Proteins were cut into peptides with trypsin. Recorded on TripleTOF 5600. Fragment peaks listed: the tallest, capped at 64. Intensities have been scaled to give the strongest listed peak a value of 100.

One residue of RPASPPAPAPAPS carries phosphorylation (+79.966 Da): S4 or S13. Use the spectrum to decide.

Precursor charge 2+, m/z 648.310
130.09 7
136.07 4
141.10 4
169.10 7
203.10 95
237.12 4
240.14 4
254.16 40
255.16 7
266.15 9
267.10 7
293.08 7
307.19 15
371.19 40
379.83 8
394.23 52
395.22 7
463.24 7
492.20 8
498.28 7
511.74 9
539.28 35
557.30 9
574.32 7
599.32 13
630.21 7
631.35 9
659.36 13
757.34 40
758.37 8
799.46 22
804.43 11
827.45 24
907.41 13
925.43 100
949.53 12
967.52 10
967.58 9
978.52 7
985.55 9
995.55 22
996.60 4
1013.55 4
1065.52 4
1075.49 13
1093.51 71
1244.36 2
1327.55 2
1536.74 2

y2 at 203.10, b9 at 925.43 and b11 at 1093.51: consistent with S4, not with S13. Position of the modification: S4. Written out: RPAS(ph)PPAPAPAPS.

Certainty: 99%
Annotation: int PA at 169.10; y2 at 203.10; b2 at 254.16; b3-H2O at 307.19; y4 at 371.19; b4-H3PO4 at 394.23; b4 at 492.20; b11-H3PO4^2+ at 498.28; b10^2+ at 511.74; y6 at 539.28; precursor-H3PO4^2+ at 599.32; b7-H3PO4 at 659.36; b7 at 757.34; y9 at 804.43; b9-H3PO4 at 827.45; b9-H2O at 907.41; b9 at 925.43; b11-H3PO4 at 995.55; a11 at 1065.52; b11-H2O at 1075.49; b11 at 1093.51